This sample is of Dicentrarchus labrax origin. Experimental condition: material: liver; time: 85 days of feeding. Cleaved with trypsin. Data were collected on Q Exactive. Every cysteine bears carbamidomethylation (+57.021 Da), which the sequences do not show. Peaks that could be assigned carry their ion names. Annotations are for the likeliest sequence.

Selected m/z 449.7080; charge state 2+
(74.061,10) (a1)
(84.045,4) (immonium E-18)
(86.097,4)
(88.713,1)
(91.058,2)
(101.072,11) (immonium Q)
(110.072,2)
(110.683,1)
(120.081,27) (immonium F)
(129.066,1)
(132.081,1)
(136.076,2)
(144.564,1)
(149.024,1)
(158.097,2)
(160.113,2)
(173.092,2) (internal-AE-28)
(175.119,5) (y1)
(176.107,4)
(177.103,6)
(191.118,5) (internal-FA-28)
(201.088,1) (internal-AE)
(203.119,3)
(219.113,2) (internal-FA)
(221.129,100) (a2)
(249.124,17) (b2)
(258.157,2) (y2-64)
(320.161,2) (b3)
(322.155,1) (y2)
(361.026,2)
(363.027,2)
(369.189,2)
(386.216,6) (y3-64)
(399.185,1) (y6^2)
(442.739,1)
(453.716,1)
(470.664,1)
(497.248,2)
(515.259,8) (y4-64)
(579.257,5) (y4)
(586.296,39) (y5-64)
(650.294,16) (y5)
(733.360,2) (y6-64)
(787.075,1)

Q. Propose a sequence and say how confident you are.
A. TFAEQM[+15.9949]R (confidence 99%)

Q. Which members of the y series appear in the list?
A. y1, y2, y4, y5 and y6.

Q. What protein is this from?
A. formyltetrahydrofolate dehydrogenase (aldh1l1, A0A8C4HCS5), residues 364 to 370.

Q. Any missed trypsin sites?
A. Zero.

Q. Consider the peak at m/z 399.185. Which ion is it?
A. m/z 399.185 is assigned as y6^2, that is, the last 6 residues (FAEQMR), charge 2+.